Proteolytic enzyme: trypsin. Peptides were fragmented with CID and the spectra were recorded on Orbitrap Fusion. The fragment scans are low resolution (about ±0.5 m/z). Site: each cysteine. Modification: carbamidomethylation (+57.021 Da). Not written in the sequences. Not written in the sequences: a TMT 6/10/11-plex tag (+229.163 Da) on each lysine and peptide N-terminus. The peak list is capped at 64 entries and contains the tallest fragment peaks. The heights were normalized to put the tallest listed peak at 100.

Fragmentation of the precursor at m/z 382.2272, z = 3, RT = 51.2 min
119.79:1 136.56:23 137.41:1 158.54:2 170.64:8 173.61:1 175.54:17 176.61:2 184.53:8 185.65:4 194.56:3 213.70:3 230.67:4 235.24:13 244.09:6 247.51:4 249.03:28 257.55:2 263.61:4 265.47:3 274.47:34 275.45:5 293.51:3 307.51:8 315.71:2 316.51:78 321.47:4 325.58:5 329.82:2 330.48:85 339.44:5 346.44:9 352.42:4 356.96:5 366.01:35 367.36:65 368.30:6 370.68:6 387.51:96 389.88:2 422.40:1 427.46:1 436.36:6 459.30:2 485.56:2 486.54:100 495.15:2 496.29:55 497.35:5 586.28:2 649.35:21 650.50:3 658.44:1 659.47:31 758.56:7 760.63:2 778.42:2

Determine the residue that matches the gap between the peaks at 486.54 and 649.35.
Measured gap 162.81 versus residue mass 163.06: a match to tyrosine (Y).

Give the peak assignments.
175.54,y1
274.47,y2
387.51,y3
486.54,y4
244.09,y4²⁺
649.35,y5
325.58,y5²⁺
367.36,b1
496.29,b2
249.03,b2²⁺
659.47,b3
330.48,b3²⁺
758.56,b4
436.36,b5²⁺
339.44,a1
368.30,b1 isotope
497.35,b2 isotope
650.50,y5 isotope

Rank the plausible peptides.
  HEYVLVR (confidence 0.99)

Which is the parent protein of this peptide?
Uncharacterized protein (PAPYR_6373, A0ABQ8UFF5), residues 155 to 161.

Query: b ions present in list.
b1, b2, b3, b4 and b5.

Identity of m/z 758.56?
The signal at m/z 758.56 corresponds to b4, namely the first 4 residues (HEYV), charge 1+.

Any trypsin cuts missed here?
None were missed.